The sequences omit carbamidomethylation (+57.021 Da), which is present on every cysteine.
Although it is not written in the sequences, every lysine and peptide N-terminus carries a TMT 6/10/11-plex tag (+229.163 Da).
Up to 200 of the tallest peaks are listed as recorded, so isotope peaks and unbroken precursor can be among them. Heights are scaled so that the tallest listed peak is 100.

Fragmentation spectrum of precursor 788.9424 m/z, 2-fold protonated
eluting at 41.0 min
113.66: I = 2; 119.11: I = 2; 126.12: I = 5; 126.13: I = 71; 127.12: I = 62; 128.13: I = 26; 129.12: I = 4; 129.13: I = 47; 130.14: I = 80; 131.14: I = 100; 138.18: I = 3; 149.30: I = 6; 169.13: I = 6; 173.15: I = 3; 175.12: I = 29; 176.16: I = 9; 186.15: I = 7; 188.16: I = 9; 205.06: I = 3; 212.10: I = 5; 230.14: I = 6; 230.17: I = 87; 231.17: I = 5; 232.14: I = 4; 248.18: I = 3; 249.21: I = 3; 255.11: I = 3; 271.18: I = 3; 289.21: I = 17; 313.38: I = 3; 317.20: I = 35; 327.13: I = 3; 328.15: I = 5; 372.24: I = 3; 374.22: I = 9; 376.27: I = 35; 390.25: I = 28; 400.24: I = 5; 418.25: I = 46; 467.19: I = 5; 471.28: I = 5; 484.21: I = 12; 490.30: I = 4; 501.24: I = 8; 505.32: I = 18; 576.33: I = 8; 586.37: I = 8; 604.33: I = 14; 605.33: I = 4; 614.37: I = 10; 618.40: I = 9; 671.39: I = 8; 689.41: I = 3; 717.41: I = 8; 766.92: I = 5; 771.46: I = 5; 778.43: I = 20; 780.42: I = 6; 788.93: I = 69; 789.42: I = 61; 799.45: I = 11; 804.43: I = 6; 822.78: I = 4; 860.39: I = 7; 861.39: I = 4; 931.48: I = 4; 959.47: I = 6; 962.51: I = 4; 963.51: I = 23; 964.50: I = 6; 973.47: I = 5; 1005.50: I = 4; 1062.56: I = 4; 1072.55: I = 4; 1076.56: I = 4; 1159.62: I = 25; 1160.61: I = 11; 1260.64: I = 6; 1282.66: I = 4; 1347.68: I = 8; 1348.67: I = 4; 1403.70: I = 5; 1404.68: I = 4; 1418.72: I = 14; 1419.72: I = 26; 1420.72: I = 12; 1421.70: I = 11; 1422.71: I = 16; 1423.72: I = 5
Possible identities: {"STPVGQCLEK": "almost certain, 99%"}
Precursor mass error: +0.4 ppm
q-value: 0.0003
Observed mass: 1575.870 Da
Specificity: one end was not made by the enzyme
Residues whose order the peaks leave open: P3-V4
What each peak is:
| m/z | ion |
|---|---|
| 376.27 | y1 +K |
| 505.32 | y2 +E |
| 618.40 | y3 +L |
| 778.43 | y4 +C |
| 963.51 | y6 +GQ |
| 1159.62 | y8 +PV |
| 317.20 | b1 +S |
| 418.25 | b2 +T |
| 614.37 | b4 +PV |
| 671.39 | b5 +G |
| 799.45 | b6 +Q |
| 959.47 | b7 +C |
| 400.24 | b2-H2O |
| 289.21 | a1 |
| 390.25 | a2 |
| 586.37 | a4 |
| 771.46 | a6 |
| 780.42 | p-NH3 2+ |
| 230.17 | intact tag |
| 126.12 | reporter ion |
| 126.13 | reporter ion |
| 127.12 | reporter ion |
| 128.13 | reporter ion |
| 129.13 | reporter ion |
| 130.14 | reporter ion |
| 131.14 | reporter ion |
| 231.17 | intact tag isotope |

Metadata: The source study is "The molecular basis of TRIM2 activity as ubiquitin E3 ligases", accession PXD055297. Species in the dataset: Homo sapiens and Mus musculus. Conditions of this sample: method: TMT isobaric labelling, high pH reversed-phase fractionation, nanoLC-MS/MS DDA; fraction: fraction 11. The proteins were cleaved with trypsin. Dissociation method: HCD.